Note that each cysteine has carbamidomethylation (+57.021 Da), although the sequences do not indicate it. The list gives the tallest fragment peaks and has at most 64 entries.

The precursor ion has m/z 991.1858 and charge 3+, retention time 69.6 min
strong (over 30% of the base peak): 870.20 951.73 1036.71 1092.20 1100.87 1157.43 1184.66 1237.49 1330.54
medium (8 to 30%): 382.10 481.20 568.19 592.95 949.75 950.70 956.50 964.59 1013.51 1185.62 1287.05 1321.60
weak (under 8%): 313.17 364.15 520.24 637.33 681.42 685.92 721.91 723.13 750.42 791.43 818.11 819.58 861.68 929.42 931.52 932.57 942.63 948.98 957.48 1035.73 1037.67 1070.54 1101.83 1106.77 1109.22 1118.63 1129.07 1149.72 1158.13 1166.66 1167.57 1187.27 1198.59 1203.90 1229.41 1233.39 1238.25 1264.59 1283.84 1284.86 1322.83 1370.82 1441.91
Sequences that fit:
1) [Formyl]-NVASVCLQIGYPTVASVPHSIINGYKR | 70%
2) NVAS[Formyl]VCLQIGYPTVASVPHSIINGYKR | 10%
Positional isomers that this scan does not fully resolve.
Fragment matches (top candidate): y22^2+ = 1237.49, y16^2+ = 870.20, y19^2+ = 1036.71, y10 = 1184.66, y17^2+ = 951.73, y20^2+ = 1100.87, y21^2+ = 1157.43, y24^2+ or b12 = 1330.54, y10 isotope = 1185.62, b5-18 = 481.20, b4-18 = 382.10, y23^2+ = 1287.05, y8 = 950.70, y10^2+ = 592.95, b9 = 1013.51, y24-18^2+ or y24-17^2+ = 1321.60, y12 = 1370.82, y11 = 1283.84, y11 isotope = 1284.86, y10-18 = 1166.66, y13 = 1441.91, y6 = 750.42, b3 = 313.17, y5 = 637.33

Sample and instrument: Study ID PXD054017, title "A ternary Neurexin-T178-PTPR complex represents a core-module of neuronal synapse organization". Organisms in this study: Mus musculus and Rattus norvegicus. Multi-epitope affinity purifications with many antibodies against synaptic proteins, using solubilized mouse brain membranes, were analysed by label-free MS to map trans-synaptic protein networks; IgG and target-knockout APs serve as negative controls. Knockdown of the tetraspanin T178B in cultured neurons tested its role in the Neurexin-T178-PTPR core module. Sample details: material: brain membrane fraction; treatment: affinity purification with anti-GBRG2; method: Orbitrap Elite, CID top10. Digestion was done with trypsin. How were the ions fragmented? By CID. Expect fragment mass errors of up to 0.5 m/z.